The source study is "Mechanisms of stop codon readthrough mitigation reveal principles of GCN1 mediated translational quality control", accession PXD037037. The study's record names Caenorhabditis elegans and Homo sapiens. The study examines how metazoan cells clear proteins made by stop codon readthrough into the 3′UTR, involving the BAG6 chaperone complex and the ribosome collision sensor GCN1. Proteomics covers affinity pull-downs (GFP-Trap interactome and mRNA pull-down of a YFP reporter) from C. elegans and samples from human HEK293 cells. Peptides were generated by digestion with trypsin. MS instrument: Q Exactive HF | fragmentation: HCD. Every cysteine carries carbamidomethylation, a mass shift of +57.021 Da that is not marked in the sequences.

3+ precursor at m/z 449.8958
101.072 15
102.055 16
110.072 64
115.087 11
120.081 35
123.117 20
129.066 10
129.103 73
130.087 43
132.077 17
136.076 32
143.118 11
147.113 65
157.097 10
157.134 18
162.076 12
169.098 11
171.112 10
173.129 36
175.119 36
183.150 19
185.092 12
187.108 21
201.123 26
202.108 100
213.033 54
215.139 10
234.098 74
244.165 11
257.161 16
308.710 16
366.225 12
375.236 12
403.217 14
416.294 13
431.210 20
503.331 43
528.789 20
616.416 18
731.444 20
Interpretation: NCQDVDLSLRK
Conf.: confident, 99%
Other possibilities: none found
Modifications: only the fixed ones; Molecular formula: C54H94N18O20S; Calculated monoisotopic mass: 1346.6612 Da; Mass error: +3.2 ppm; Matched intensity: 30%; Cleavages seen: 4 of 10; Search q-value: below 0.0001; Organism: Caenorhabditis elegans; Neutral mass: 1346.666 Da; Stretches of unproven order: N1-V5, S8-R10
Assignments: 101.072 is immonium Q; 129.103 is y(1)-H2O; 130.087 is y(1)-NH3; 147.113 is y(1); 308.710 is y(5)²⁺; 366.225 is y(6)²⁺; 503.331 is y(4); 528.789 is y(9)-NH3²⁺; 616.416 is y(5); 731.444 is y(6)